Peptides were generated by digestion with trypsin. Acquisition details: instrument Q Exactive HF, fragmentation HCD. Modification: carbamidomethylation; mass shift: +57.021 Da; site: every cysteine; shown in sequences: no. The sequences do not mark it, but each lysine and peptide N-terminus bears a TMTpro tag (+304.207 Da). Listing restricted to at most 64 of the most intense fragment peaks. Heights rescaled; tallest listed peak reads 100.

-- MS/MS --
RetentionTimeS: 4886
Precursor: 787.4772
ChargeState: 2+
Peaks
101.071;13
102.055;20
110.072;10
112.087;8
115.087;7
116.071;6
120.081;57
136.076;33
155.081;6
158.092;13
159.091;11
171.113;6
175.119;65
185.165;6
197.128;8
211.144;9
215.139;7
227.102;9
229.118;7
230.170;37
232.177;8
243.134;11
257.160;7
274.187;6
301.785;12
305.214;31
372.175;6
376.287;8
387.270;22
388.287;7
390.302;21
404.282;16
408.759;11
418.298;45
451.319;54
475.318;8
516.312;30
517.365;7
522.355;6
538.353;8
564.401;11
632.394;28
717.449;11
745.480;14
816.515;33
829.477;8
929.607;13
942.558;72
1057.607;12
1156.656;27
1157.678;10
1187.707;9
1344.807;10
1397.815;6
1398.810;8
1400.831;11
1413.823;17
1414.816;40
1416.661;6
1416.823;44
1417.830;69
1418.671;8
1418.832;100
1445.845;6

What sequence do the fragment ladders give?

The precursor at m/z 787.4772, charge 2+, has a neutral mass of 1572.940 Da.

y ions, from the C-terminus, starting at water plus a proton (19.018):
y1 175.119: +156.101 = R
y2 274.187: +99.068 = V
y3 387.270: +113.083 = L/I
y4 516.312: +129.042 = E
y? 829.477: +313.165 = an unread stretch
y? 942.558: +113.081 = L/I
y? 1156.656: +214.098 = a gap (could be D + V, in either order)
MH+ minus the last y ion: 417.29 = L/I with the terminal +304.21

Here is the b series, read from the N-terminus and starting from a proton (1.007):
b1 418.298: +417.291 = L/I with the terminal +304.21
b2 517.365: +99.067 = V
b3 632.394: +115.029 = D
b4 745.480: +113.086 = L/I
b5 816.515: +71.035 = A
b6 929.607: +113.092 = L/I

Joining the ladders at b 929.607 and y 516.312: 129.04 = E

The assignment is LVDLALEEIVR, and calculation gives its mass as 1572.941 Da. Note that the steps do not separate L from I.

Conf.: confident
Ion assignments: E immonium at 102.055; R-NH3 immonium at 112.087; y1-NH3 at 158.092; y1 at 175.119; y2-NH3 at 257.160; y2 at 274.187; whole tag at 305.214; internal-LEE at 372.175; y3 at 387.270; a1 at 390.302; b1 at 418.298; y4 at 516.312; b2 at 517.365; b3 at 632.394; b4 at 745.480; b5 at 816.515; y7 at 829.477; b6 at 929.607; y8 at 942.558; y9 at 1057.607; y10 at 1156.656